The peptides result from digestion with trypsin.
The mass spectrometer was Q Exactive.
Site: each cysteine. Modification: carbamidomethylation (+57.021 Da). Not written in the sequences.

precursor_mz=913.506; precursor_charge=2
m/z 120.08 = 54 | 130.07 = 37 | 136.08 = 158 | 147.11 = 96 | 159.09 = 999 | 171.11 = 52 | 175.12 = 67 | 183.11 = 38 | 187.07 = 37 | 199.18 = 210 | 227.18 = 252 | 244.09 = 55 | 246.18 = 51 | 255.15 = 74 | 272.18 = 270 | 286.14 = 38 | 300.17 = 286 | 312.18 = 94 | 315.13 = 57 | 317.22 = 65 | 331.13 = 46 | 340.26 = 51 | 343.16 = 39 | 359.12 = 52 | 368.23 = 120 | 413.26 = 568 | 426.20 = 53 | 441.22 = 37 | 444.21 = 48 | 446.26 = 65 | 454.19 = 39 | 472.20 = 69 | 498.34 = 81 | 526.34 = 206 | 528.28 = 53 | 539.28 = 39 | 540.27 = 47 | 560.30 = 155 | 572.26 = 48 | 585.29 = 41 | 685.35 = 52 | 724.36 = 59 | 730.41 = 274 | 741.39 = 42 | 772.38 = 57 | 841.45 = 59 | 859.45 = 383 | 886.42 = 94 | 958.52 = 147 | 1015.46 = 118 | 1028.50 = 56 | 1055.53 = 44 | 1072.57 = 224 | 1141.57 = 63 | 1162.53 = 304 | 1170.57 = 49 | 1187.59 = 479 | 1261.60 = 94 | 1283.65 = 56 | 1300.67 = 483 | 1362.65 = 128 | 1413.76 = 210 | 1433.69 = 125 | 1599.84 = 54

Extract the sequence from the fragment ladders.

With a charge of 2+, the precursor at m/z 913.506 amounts to 1824.997 Da as a neutral molecule.

y ladder, read from the C-terminal end, beginning with water plus a proton (19.018):
y1 147.11: +128.09 = K
y2 246.18: +99.07 = V
y3 317.22: +71.04 = A
y4 446.26: +129.04 = E
y5 560.30: +114.04 = N
y7 730.41: +170.11 = a gap (could be A + V, or G + L/I, in either order)
y8 859.45: +129.04 = E
y9 958.52: +99.07 = V
y10 1072.57: +114.05 = N
y11 1187.59: +115.02 = D
y12 1300.67: +113.08 = L/I
y13 1413.76: +113.09 = L/I
y14 1599.84: +186.08 = W
Mass difference, last y ion to MH+: 226.16 = possibly L/I + L/I

b series, read from the N-terminus, beginning at a proton (1.007):
b2 227.18: +226.17 = possibly L/I + L/I
b3 413.26: +186.08 = W
b4 526.34: +113.08 = L/I

That gives <gap 226.17>WLLDNVE<gap 170.11>NEAVK; these steps do not settle the rest. Each L may be isoleucine.

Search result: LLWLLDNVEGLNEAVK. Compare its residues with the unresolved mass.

226.17: LL, 226.168 by calculation
170.11: GL, 170.106 by calculation
Whole peptide: calculated 1824.999 Da, measured 1824.997.

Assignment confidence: confident, 99%
Ion assignments:
* 159.09 = imm W
* 413.26 = b3
* 1300.67 = y12
* 1187.59 = y11
* 859.45 = y8
* 300.17 = int. LW
* 730.41 = y7
* 272.18 = int. LW-CO
* 227.18 = b2
* 1072.57 = y10
* 199.18 = a2
* 1413.76 = y13
* 526.34 = b4
* 560.30 = y5
* 958.52 = y9
* 147.11 = y1
* 498.34 = a4
* 317.22 = y3
* 446.26 = y4
* 841.45 = y8-H2O
* 315.13 = int. NEA
* 1283.65 = y12-NH3
* 244.09 = int. NE
* 1599.84 = y14
* 528.28 = int. WLLD
* 171.11 = int. GL
* 246.18 = y2
* 1170.57 = y11-NH3
* 585.29 = y11-H2O 2+
* 343.16 = int. LDN
* 286.14 = int. VEG
* 187.07 = int. EG